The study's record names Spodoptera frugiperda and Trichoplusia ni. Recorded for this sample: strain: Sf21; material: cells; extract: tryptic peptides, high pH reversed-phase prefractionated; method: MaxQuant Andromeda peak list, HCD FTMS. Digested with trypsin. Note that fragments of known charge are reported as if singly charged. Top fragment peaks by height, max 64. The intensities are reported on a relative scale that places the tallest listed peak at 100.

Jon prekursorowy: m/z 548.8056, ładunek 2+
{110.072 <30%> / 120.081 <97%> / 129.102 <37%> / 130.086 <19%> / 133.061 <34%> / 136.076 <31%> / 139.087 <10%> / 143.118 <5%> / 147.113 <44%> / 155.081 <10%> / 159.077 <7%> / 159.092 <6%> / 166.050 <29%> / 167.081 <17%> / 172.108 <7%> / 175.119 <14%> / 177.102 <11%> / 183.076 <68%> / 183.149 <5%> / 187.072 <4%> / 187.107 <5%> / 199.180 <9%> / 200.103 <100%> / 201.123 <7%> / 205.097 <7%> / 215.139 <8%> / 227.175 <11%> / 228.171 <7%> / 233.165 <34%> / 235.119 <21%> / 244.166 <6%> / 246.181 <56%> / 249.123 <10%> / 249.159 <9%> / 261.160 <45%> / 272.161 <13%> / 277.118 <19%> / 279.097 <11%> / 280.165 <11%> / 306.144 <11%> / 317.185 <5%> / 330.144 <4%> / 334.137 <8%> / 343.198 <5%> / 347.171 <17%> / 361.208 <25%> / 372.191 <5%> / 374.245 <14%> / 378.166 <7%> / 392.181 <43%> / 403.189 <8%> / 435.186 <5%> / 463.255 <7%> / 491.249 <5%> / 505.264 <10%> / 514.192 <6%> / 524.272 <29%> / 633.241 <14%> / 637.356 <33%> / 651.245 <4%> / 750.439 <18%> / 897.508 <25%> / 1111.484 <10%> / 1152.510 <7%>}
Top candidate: AQFILYDVK 99%
Modifications: none | Formula: C53H81N11O14 | Theoretical neutral mass: 1095.5964 Da | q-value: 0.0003 | Residues whose order the peaks leave open: A1-Q2
Interpreted peaks: immonium F = 120.081, y1-H2O = 129.102, y1-NH3 = 130.086, immonium Y = 136.076, y1 = 147.113, a2 = 172.108, b2-NH3 = 183.076, int(IL-CO) = 199.180, b2 = 200.103, int(IL) = 227.175, y2-H2O = 228.171, int(FI-CO) = 233.165, y2 = 246.181, int(FI) = 261.160, int(YD) = 279.097, b3-NH3 = 330.144, y3-H2O = 343.198, b3 = 347.171, y3 = 361.208, int(FIL) = 374.245, int(YDV) = 378.166, int(LYD) = 392.181, int(LYDV) = 491.249, int(ILYD) = 505.264, y4 = 524.272, y5 = 637.356, y6 = 750.439, y7 = 897.508